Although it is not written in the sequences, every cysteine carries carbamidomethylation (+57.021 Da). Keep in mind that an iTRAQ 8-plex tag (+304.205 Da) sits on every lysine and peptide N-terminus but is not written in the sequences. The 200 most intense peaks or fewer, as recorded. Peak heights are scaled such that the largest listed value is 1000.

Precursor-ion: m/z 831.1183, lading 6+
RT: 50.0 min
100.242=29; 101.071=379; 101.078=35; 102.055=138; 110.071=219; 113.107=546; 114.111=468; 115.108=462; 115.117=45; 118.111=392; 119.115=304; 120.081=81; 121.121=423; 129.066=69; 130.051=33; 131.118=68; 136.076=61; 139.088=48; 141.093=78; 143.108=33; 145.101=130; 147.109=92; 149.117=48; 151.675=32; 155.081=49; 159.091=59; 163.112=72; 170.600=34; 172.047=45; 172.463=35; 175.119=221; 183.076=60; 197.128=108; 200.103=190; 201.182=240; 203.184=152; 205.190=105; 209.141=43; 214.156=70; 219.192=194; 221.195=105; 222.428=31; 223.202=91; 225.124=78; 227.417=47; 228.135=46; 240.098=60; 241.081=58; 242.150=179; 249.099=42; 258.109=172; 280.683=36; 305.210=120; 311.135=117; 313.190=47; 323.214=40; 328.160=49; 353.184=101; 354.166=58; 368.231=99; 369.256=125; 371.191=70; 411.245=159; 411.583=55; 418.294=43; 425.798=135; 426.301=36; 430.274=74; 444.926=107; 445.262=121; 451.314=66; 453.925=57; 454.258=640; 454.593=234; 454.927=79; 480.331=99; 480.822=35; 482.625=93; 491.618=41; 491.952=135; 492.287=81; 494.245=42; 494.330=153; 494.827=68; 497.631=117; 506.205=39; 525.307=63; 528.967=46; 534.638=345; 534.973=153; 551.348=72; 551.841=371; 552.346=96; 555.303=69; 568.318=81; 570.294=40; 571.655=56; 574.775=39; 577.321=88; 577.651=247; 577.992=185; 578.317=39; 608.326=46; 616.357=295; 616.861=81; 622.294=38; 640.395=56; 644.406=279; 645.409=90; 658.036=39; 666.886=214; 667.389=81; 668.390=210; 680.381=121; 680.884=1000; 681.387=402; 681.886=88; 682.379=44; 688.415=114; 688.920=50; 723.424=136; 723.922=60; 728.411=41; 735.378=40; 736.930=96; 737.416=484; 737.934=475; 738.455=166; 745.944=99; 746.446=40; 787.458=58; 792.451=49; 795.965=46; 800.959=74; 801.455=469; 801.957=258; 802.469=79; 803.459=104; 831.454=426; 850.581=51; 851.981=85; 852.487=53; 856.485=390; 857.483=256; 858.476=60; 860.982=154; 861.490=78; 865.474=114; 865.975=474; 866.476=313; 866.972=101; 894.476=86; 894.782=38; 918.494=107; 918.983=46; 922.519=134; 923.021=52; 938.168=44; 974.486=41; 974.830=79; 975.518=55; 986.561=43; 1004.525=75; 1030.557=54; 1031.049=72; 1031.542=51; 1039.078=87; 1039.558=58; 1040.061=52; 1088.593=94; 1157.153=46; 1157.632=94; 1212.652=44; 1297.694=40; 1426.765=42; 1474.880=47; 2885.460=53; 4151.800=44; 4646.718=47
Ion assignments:
101.071 → immonium Q
102.055 → immonium E
110.071 → immonium H
113.107 → reporter
114.111 → reporter
115.108 → reporter
115.117 → reporter
118.111 → reporter
119.115 → reporter
121.121 → reporter
175.119 → y1
200.103 → internal-QA
214.156 → internal-IQ-CO
228.135 → internal-VQ
240.098 → internal-QE-H2O
242.150 → internal-IQ
258.109 → internal-QE
305.210 → cleaved tag
328.160 → internal-QAQ
368.231 → b4^3+
369.256 → b1^2+
371.191 → internal-EIQ
411.245 → b5^3+
411.583 → b5^3+ isotope
425.798 → b2^2+
426.301 → b2^2+ isotope
430.274 → y4
454.258 → b6^3+
454.593 → b6^3+ isotope
454.927 → b6^3+ 2nd isotope
491.952 → b7^3+
492.287 → b7^3+ isotope
494.330 → b3^2+
534.638 → b8^3+
534.973 → b8^3+ isotope
551.841 → b4^2+
552.346 → b4^2+ isotope
577.651 → b9^3+
616.357 → b5^2+
616.861 → b5^2+ isotope
644.406 → y6
645.409 → y6 isotope
658.036 → b11^3+
680.884 → b6^2+
681.387 → b6^2+ isotope
681.886 → b6^2+ 2nd isotope
688.415 → y10^2+
688.920 → y10^2+ isotope
728.411 → b7-H2O^2+
737.416 → b7^2+
737.934 → y11^2+
792.451 → b8-H2O^2+
801.455 → b8^2+
801.957 → b8^2+ isotope
850.581 → b2
851.981 → y13-H2O^2+
852.487 → y13-H2O^2+ isotope
856.485 → y8
857.483 → y8 isotope
860.982 → y13^2+
861.490 → y13^2+ isotope
865.975 → b9^2+
866.476 → b9^2+ isotope
866.972 → b9^2+ 2nd isotope
918.494 → y14^2+
922.519 → b10^2+
923.021 → b10^2+ isotope
986.561 → b11^2+
1030.557 → y16-NH3^2+
1031.049 → y16-NH3^2+ isotope
1031.542 → y16-NH3^2+ 2nd isotope
1088.593 → y17^2+
1212.652 → y19-NH3^2+
1474.880 → y11
What it could be: {"KLHDEEIQELQAQIQEQHVQIDMDVSKPDLTAALR": "99%"}
Calculated mass: 4980.6747 Da | Error: -1.7 ppm | Share of listed intensity explained: 65% | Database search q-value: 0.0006 | Organism: Capra hircus | Neutral mass: 4980.666 Da | Residues whose order the peaks leave open: A12-H18, V19-I21, M23-D24, S26-K27, P28-D29, L30-T31, A32-L34

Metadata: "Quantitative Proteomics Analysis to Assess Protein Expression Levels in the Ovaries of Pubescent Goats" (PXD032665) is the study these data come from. Material from Capra hircus was analysed. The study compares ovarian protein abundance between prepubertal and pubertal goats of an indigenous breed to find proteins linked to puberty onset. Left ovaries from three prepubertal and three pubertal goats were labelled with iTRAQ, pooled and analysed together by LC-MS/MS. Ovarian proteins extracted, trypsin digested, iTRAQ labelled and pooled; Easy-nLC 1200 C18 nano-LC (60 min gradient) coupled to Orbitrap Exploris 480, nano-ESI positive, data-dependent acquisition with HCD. Recorded for this sample: strain: Anhui white goat; material: ovary; itraq mix: prepubertal and pubertal ovaries. Protein cleavage by trypsin.